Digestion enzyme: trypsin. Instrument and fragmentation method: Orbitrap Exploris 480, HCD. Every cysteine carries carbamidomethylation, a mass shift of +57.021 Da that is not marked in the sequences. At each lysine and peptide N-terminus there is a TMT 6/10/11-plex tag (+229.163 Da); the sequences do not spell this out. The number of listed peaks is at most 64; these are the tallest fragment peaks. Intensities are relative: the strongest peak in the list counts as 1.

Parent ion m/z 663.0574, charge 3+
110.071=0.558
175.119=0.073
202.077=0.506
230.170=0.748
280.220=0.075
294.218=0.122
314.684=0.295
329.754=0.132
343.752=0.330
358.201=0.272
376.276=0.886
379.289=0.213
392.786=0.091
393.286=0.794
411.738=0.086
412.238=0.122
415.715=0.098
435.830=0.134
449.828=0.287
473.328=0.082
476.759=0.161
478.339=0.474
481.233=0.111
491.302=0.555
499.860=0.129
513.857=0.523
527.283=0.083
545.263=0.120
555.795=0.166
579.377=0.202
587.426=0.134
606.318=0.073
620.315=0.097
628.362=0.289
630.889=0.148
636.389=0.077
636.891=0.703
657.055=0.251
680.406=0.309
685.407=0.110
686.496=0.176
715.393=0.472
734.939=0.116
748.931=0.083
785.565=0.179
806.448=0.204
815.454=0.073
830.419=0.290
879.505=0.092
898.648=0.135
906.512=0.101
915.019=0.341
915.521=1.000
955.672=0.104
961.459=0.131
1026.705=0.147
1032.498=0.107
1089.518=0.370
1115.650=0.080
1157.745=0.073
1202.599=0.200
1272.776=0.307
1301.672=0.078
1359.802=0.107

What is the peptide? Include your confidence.
KVVIGAMDSHDK
Probability correct: 99%
Also possible: none

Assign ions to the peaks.
376.276 → y(1)
491.302 → y(2)
628.362 → y(3)
314.684 → y(3) 2+
715.393 → y(4)
358.201 → y(4) 2+
830.419 → y(5)
415.715 → y(5) 2+
961.459 → y(6)
481.233 → y(6) 2+
1032.498 → y(7)
1089.518 → y(8)
545.263 → y(8) 2+
1202.599 → y(9)
1301.672 → y(10)
587.426 → b(1)
294.218 → b(1) 2+
686.496 → b(2)
343.752 → b(2) 2+
785.565 → b(3)
393.286 → b(3) 2+
898.648 → b(4)
449.828 → b(4) 2+
955.672 → b(5)
478.339 → b(5) 2+
1026.705 → b(6)
513.857 → b(6) 2+
1157.745 → b(7)
579.377 → b(7) 2+
1272.776 → b(8)
636.891 → b(8) 2+
1359.802 → b(9)
680.406 → b(9) 2+
748.931 → b(10) 2+
806.448 → b(11) 2+
657.055 → precursor-H2O 3+
110.071 → imm(H)
230.170 → whole tag

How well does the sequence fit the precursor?
The calculated m/z is 663.0586, so the error is -1.9 ppm.

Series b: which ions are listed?
b1, b2, b3, b4, b5, b6, b7, b8, b9, b10 and b11.